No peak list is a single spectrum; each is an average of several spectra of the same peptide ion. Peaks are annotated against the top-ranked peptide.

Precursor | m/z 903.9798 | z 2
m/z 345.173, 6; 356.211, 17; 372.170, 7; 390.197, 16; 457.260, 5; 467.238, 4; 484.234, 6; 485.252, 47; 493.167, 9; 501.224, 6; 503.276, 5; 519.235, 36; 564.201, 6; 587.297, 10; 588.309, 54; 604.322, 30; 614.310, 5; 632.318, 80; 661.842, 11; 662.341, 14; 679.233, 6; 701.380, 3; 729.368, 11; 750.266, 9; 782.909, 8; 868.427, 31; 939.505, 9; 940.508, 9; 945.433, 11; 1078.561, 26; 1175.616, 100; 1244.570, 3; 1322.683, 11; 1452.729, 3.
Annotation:
ion	m/z
y4	484.234
y8	868.427
y10	1078.561
y11	1175.616
y11(2+)	588.309
y12	1322.683
y12(2+)	661.842
y14(2+)	782.909
b3	356.211
b4	485.252
b5	632.318
b6	729.368
b8	939.505
b4-H2O	467.238
b5-H2O	614.310
a4	457.260
a5	604.322
a6	701.380
int. EIE	372.170
int. IEF	390.197
int. EIEF	519.235
y12(2+) M+1	662.341
b8 M+1	940.508
Assignment: LEIEFPPLPSSISSYK, strong, 90%
Modified residues: none
Calculated mass: 1805.9451 Da
Explained intensity: 88%
Backbone bonds with an ion: 7 of 15

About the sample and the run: Source organism: Zea mays. Fragmentation = CID.